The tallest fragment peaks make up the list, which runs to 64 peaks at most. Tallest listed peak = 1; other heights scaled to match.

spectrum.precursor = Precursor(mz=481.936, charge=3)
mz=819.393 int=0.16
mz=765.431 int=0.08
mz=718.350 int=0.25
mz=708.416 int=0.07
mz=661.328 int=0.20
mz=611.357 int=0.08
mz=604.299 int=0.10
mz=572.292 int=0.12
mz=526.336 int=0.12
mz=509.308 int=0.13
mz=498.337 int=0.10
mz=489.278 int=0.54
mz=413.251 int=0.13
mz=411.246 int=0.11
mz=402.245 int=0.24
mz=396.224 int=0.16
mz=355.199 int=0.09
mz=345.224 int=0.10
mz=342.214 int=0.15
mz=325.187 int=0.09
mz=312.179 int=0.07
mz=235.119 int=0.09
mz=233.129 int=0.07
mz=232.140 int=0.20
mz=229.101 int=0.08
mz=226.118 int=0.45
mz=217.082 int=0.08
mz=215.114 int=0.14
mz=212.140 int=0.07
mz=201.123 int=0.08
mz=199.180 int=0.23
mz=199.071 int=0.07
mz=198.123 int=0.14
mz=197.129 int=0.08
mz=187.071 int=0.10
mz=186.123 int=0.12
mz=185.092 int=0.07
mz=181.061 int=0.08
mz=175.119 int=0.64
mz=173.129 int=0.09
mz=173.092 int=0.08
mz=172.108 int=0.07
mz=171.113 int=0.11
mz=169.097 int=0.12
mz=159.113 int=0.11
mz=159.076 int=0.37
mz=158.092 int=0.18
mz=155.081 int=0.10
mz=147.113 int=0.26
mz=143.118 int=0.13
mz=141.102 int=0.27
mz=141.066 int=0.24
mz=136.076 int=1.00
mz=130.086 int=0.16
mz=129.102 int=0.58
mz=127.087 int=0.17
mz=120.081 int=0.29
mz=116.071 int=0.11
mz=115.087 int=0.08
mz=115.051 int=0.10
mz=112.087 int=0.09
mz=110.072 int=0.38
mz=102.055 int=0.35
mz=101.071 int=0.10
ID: [Carbamidomethyl]-GKVALVTGGDSGIGR [0.70]
Measured neutral mass: 1442.786 Da
Identified fragments:
112.087 → Imm-R-NH3
115.051 → b1
158.092 → y1-NH3
175.119 → y1
198.123 → b4-H2O++
215.114 → y2-NH3
226.118 → b2-NH3
232.140 → y2
325.187 → b3-NH3
342.214 → b3
345.224 → y3
396.224 → b4-NH3
402.245 → y4
413.251 → b4
489.278 → y5
498.337 → a5
509.308 → b5-NH3
526.336 → b5
604.299 → y6
661.328 → y7
718.350 → y8
819.393 → y9

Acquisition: Peptides were generated by digestion with trypsin. Peptide fragmentation: HCD.